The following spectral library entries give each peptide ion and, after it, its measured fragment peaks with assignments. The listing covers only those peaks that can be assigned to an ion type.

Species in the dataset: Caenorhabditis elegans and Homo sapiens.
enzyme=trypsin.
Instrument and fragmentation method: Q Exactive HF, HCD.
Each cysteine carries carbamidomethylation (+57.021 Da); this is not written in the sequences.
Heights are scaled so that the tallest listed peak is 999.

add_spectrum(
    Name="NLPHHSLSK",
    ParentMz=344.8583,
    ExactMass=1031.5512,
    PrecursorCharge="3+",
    ms2={74.061: (111, "y1++"), 84.081: (533, "immonium K-NH3"), 86.097: (916, "immonium L/I"), 87.056: (247, "a1"), 101.108: (100, "immonium K"), 110.072: (475, "immonium H"), 129.102: (614, "y1-H2O"), 130.087: (394, "y1-NH3"), 147.113: (737, "y1"), 173.127: (92, "int. SL-CO"), 183.113: (377, "int. SL-H2O"), 200.140: (999, "a2"), 201.123: (69, "int. SL"), 207.125: (134, "int. PH-CO"), 216.133: (124, "y2-H2O"), 225.099: (131, "int. HS"), 228.134: (67, "b2"), 234.145: (318, "y2"), 235.119: (447, "int. PH"), 269.149: (57, "y7+++"), 275.124: (127, "int. HH"), 338.182: (60, "int. HSL"), 347.228: (64, "y3"), 354.693: (460, "y6++"), 403.220: (205, "y7++"), 425.211: (65, "int. HSLS"), 434.262: (143, "y4"), 553.310: (79, "y5-H2O"), 571.321: (261, "y5"), 708.377: (102, "y6")}
)
How sure: 99%

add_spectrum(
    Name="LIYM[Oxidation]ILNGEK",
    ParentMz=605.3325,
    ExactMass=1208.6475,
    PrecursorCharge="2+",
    ms2={84.045: (103, "immonium E-H2O"), 84.081: (168, "immonium K-NH3"), 86.097: (999, "immonium L/I"), 87.056: (44, "immonium N"), 102.056: (105, "immonium E"), 129.103: (235, "y1-H2O"), 130.087: (138, "y1-NH3"), 136.076: (393, "immonium Y"), 147.113: (229, "y1"), 199.181: (407, "a2"), 227.176: (115, "b2"), 258.145: (50, "y2-H2O"), 447.218: (59, "y4"), 560.301: (67, "y5"), 673.392: (87, "y6"), 756.423: (56, "y7-CH4SO"), 820.417: (57, "y7"), 919.491: (113, "y8-CH4SO"), 983.483: (116, "y8")}
)
How sure: 99%

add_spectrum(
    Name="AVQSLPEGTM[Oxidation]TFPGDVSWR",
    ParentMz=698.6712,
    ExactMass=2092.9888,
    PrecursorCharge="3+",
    ms2={171.113: (184, "b2"), 175.120: (390, "y1"), 270.109: (79, "int. PGD"), 299.172: (95, "b3"), 315.167: (108, "int. VQS"), 368.193: (163, "b4-H2O"), 386.202: (83, "b4"), 408.704: (241, "y7++"), 481.277: (96, "b5-H2O"), 547.301: (268, "y4"), 719.351: (151, "y6"), 789.362: (87, "y14-H2O++"), 816.401: (999, "y7"), 963.463: (159, "y8"), 1064.509: (93, "y9")}
)
How sure: 99%